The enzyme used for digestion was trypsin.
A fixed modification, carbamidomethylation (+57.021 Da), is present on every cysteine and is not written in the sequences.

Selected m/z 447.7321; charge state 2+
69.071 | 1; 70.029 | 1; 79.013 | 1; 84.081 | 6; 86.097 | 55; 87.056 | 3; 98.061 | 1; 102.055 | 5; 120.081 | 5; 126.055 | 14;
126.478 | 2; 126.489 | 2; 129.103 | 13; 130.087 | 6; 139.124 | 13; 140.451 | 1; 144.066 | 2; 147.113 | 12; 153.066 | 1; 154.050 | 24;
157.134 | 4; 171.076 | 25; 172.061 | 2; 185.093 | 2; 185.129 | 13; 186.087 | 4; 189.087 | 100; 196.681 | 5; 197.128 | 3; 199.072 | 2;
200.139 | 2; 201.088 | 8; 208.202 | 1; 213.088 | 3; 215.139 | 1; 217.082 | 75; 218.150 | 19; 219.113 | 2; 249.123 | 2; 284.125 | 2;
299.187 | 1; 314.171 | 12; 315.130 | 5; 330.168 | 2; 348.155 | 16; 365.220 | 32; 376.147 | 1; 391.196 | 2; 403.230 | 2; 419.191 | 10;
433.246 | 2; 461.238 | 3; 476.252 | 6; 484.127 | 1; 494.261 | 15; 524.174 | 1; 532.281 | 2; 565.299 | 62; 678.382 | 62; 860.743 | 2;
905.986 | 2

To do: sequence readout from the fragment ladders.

The precursor ion (m/z 447.7321, charge 2+) has a neutral mass of 893.450 Da.

From the C-terminus, the y series, with water plus one proton (19.018) as its origin:
y1 147.113: +128.095 = K
y2 218.150: +71.037 = A
y3 365.220: +147.070 = F
y4 494.261: +129.041 = E
y5 565.299: +71.038 = A
y6 678.382: +113.083 = L/I
Between the last y ion and the whole peptide (MH+): 216.07 = possibly D + T, or E + S (order not shown)

The b series goes from the N-terminus, and its starting value is a proton (1.007):
b2 217.082: +216.075 = possibly D + T, or E + S (order not shown)
b3 330.168: +113.086 = L/I

Combined: [216.075]LAEFAK. These steps give only the mass of each gap. L is written for L/I.

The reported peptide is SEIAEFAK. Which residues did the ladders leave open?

216.075: SE, 216.075 by calculation
Peptide mass: 893.449 Da (calculated).

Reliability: 99%
Peak identities: 147.113 [y1]; 218.150 [y2]; 365.220 [y3]; 494.261 [y4]; 565.299 [y5]; 678.382 [y6]; 217.082 [b2]; 330.168 [b3]; 129.103 [y1-H2O]; 130.087 [y1-NH3]; 200.139 [y2-H2O]; 476.252 [y4-H2O]; 199.072 [b2-H2O]; 189.087 [a2]; 157.134 [internal-IA-CO]; 185.129 [internal-IA]; 201.088 [internal-AE]; 219.113 [internal-FA]; 314.171 [internal-EIA]; 348.155 [internal-AEF]; 419.191 [internal-AEFA]; 461.238 [internal-IAEF]; 84.081 [imm. K-NH3]; 86.097 [imm. L/I]; 102.055 [imm. E]; 120.081 [imm. F]